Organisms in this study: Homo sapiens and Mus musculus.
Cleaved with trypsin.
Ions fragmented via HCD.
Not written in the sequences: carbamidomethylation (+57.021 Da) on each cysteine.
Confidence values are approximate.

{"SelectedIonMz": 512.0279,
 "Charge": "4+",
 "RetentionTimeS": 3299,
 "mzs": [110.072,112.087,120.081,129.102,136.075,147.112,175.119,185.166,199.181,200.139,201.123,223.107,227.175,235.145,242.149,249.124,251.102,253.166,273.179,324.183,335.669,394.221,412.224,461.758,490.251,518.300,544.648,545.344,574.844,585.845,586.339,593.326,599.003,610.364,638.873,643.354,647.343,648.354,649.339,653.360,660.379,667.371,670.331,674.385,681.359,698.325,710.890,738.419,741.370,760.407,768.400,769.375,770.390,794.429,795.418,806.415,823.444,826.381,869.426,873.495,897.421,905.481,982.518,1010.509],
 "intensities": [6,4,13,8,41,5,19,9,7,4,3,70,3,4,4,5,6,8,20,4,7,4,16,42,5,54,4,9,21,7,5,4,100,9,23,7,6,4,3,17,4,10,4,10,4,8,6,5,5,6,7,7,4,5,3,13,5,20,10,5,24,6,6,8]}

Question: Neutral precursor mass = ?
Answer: The value is 2044.082 Da, the product of (m/z − 1.00728) and 4.

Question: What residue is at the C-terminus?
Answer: Arginine [R].

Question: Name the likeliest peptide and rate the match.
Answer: SYYRGAAGALLVYDITRR
Posterior probability: 99%

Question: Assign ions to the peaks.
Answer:
112.087	R-NH3 immonium
136.075	Y immonium
175.119	y1
199.181	internal-LL-CO
223.107	a2
227.175	internal-LL
242.149	internal-GAL
251.102	b2
273.179	y4++
412.224	y6++
461.758	y7++
518.300	y8++
544.648	y15+++
545.344	y4
574.844	y9++
599.003	y16+++
610.364	y10++
638.873	y11++
643.354	y5-NH3
653.360	y17+++
660.379	y5
670.331	a6
674.385	y12++
698.325	b6
738.419	y14++
806.415	y6-NH3
823.444	y6
826.381	b8
869.426	a9
897.421	b9
905.481	y7-NH3
1010.509	b10

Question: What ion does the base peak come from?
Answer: m/z 599.003 is identified as y16+++, representing the last 16 residues (YRGAAGALLVYDITRR), charge 3+.